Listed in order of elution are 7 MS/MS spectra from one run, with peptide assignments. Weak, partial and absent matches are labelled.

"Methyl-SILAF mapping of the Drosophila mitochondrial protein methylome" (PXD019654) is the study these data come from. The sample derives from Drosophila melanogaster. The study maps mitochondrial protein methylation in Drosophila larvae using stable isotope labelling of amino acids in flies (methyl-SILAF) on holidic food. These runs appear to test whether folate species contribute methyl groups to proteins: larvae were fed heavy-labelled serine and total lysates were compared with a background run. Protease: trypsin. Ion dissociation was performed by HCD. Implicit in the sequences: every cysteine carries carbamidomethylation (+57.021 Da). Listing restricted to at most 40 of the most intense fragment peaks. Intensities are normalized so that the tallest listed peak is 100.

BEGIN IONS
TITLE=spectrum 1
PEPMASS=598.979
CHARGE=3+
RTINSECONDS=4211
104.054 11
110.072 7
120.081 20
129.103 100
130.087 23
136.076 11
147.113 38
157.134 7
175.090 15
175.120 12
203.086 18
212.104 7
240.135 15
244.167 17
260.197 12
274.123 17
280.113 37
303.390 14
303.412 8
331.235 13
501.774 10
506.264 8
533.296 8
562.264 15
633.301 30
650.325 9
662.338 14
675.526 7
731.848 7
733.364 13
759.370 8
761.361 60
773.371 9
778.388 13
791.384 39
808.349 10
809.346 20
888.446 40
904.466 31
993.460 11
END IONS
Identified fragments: y1 147.113, y2 260.197, y3 331.235, y5 533.296, y6 662.338, y7 791.384, y8 904.466, b4 562.264, b5 633.301, b6 761.361, b8++ 501.774, b12++ 731.848, y1-H2O 129.103, y1-NH3 130.087, y7-H2O 773.371, a6 733.364, imm F 120.081
Shortlist:
1. FREEAQKLEESDALK selected as M+2: confident, 99%
Chemical formula: C77H125N21O28 | Theoretical neutral mass: 1791.9003 Da | Order not shown by the fragments: F1-E4, S11-D12

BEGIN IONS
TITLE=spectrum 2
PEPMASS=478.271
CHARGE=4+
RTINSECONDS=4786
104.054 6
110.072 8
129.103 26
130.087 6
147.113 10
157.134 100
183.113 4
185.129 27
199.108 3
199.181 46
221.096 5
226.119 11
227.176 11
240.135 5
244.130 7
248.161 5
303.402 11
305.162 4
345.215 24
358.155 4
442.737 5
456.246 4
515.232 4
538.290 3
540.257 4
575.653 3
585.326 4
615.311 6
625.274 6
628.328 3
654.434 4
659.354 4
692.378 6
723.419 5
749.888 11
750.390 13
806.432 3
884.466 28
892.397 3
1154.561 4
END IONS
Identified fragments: y1 147.113, y2 248.161, y3 345.215, y5 659.354, y7 884.466, y7++ 442.737, y10++ 628.328, y11++ 692.378, y12++ 749.888, y13++ 806.432, y14+++ 575.653, b2 185.129, y1-H2O 129.103, y1-NH3 130.087, y4-NH3 456.246, a2 157.134, int. PT 199.108, int. LL-CO 199.181, int. PQ 226.119, int. LL 227.176, int. DK 244.130, int. PQWQ 540.257, y12++ isotope 750.390
Shortlist:
1. ALLIDKDQKPQWQPTK selected as M+1: confident, 99%
Chemical formula: C87H141N23O25 | Theoretical neutral mass: 1908.0469 Da | Source protein: 3-hydroxyisobutyryl-CoA hydrolase, mitochondrial (Hibch, Q86BP1) | Order not shown by the fragments: A1-L2, D7-K9, P10-Q11, W12-Q13

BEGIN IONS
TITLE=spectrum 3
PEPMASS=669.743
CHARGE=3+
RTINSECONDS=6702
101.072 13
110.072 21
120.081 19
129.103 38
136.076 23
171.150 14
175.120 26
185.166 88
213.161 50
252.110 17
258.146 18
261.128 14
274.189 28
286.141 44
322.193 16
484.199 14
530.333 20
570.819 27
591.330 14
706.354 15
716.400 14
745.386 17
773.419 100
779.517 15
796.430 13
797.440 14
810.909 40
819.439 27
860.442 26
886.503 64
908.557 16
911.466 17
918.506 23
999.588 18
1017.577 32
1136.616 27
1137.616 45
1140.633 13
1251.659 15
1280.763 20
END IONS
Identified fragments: y1 175.120, y4 530.333, y6 716.400, y7 773.419, y8 886.503, y9 999.588, y12 1280.763, b2 213.161, a2 185.166
Shortlist:
1. VLEGAKKPAIIIGADLLER selected as M+1: probable, 90%
Chemical formula: C91H160N24O26 | Theoretical neutral mass: 2005.1936 Da | Order not shown by the fragments: V1-L2, E3-K7, P8-I10, A14-D15, L16-E18

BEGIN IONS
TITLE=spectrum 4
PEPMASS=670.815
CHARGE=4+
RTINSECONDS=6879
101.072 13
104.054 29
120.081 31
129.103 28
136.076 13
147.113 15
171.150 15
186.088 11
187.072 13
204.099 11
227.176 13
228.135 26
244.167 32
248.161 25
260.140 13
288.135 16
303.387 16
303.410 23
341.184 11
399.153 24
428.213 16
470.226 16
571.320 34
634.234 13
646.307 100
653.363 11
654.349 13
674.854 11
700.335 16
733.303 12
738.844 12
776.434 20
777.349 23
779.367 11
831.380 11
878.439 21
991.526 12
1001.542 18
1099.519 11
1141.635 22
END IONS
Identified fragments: y1 147.113, y2 248.161, y6 646.307, y7 777.349, y13++ 738.844, b2 288.135, b5 634.234, b6 733.303, y1-H2O 129.103, a2 260.140, int. PDK 341.184, int. PGED 399.153, int. PDKE 470.226, int. PDKEMV 700.335, imm Q 101.072, imm M 104.054
Shortlist:
1. TWDCAVQVQIPDKEMVMPGEDTK selected as M+3: unlikely, 35%
2. TWDCAVQVQ[Deamidated]IPDKEMVMPGEDTK selected as M+2: unlikely, 30%
3. TWDCAVQ[Deamidated]VQIPDKEMVMPGEDTK selected as M+2: unlikely, 25%
Either deamidation, or the instrument picked a heavier isotope.

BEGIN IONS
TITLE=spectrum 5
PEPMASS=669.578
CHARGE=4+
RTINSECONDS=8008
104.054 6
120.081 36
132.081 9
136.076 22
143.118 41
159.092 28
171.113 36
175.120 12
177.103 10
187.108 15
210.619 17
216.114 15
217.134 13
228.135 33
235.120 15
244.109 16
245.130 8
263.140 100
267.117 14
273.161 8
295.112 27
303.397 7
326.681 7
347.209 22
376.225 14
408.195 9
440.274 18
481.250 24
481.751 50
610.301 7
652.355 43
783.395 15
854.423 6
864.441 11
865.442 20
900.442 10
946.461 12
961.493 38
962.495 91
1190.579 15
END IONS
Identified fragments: y1 175.120, y3 440.274, y5 652.355, y5++ 326.681, y6 783.395, y7 946.461, y9 1190.579, y14++ 900.442, b2 171.113, b3 228.135, a2 143.118, int. PFY 408.195, int. PHVFE 610.301, imm M 104.054, imm F 120.081, imm Y 136.076, imm W 159.092
Shortlist:
1. VAGWDTPFPHVFEPFYMPDKHR selected as M+2: probable, 90%
Chemical formula: C128H173N31O31S | Theoretical neutral mass: 2672.2634 Da | Order not shown by the fragments: V1-A2, W4-F8, P9-E13, P14-F15, P18-D19, K20-H21

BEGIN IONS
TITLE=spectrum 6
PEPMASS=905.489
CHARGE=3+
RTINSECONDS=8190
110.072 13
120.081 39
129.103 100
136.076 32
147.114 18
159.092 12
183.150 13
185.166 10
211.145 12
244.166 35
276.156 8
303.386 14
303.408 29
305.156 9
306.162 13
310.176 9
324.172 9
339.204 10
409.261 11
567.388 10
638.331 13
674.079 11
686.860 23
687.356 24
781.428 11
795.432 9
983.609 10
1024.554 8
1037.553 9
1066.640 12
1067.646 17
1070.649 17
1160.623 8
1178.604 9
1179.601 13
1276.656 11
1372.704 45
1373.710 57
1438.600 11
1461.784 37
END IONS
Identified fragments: y1 147.114, y2 310.176, y6 781.428, y9 1160.623, y1-H2O 129.103, b13-NH3 1276.656, b13-H2O++ 638.331, imm H 110.072, imm F 120.081, imm Y 136.076
Shortlist:
1. KAVADGRGDNVPIFLHEIPNLFYK selected as M+1: possible, 45%
2. KAVADGRGDN[Deamidated]VPIFLHEIPNLFYK: unlikely, 15%
Either deamidation, or the instrument picked a heavier isotope.

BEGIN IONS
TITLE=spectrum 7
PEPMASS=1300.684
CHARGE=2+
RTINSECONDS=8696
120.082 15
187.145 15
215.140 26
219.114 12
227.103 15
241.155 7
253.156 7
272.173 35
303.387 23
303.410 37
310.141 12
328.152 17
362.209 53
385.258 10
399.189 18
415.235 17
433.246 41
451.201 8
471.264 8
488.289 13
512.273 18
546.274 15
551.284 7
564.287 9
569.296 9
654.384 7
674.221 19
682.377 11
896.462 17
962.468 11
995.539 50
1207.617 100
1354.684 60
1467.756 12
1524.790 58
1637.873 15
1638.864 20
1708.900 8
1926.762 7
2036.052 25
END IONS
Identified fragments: y2 272.173, y3 385.258, y8 896.462, y9 995.539, y11 1207.617, y12 1354.684, y13 1467.756, y14 1524.790, y15 1637.873, y16 1708.900, y19 2036.052, b2 215.140, b3 362.209, b4 433.246, b5 564.287, b9 962.468, b4-H2O 415.235, b5-H2O 546.274, a2 187.145, int. FA 219.114, int. PE 227.103, int. PET-H2O 310.141, int. PET 328.152, int. PETA 399.189, int. PETAI 512.273, int. PETAIG 569.296, imm F 120.082, y15 isotope 1638.864
Shortlist:
1. TLFAMPETAIGLFPDVGGSYFLPR selected as M+1: probable, 90%
Chemical formula: C123H183N27O33S | Theoretical neutral mass: 2598.3192 Da | Source protein: 3-hydroxyisobutyryl-CoA hydrolase, mitochondrial (Hibch, Q86BP1) | Order not shown by the fragments: T1-L2, P6-T8, P14-D15, G17-F21, P23-R24